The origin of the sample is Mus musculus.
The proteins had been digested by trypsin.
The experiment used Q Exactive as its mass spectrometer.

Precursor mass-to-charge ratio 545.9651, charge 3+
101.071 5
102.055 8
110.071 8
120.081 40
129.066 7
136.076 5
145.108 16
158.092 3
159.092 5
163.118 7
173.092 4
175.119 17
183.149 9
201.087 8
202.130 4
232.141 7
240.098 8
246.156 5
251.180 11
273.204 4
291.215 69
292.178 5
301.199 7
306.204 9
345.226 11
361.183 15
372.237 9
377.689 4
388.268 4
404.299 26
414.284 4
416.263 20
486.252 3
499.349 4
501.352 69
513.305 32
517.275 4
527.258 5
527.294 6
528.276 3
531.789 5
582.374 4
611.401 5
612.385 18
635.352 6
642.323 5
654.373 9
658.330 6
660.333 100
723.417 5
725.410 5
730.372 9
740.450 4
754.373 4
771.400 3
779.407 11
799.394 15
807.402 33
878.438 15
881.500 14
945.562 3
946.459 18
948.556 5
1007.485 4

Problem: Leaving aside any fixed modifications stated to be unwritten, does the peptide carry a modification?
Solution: Yes, the following: an iTRAQ 4-plex tag on the N-terminus and an iTRAQ 4-plex tag on K12.

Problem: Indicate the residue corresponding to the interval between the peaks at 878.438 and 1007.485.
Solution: It works out to 129.047, which fits glutamate (E) (residue mass 129.043).

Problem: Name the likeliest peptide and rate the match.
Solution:
- [iTRAQ4plex]-SLAEDFAEQPIK[iTRAQ4plex] [0.99]

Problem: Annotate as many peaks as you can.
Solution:
660.333,b(5)
291.215,y(1)
501.352,y(3)
120.081,imm. F
807.402,b(6)
404.299,y(2)
416.263,b(3)
612.385,y(4)-NH3
145.108,cleaved tag
878.438,b(7)
251.180,y(3)++
345.226,b(2)
779.407,a(6)
102.055,imm. E
201.087,internal AE
232.141,b(1)
527.294,b(4)-H2O
101.071,imm. Q
642.323,b(5)-H2O
611.401,y(4)-H2O
388.268,a(3)
273.204,y(1)-H2O
1007.485,b(8)
173.092,internal AE-CO
740.450,y(5)-H2O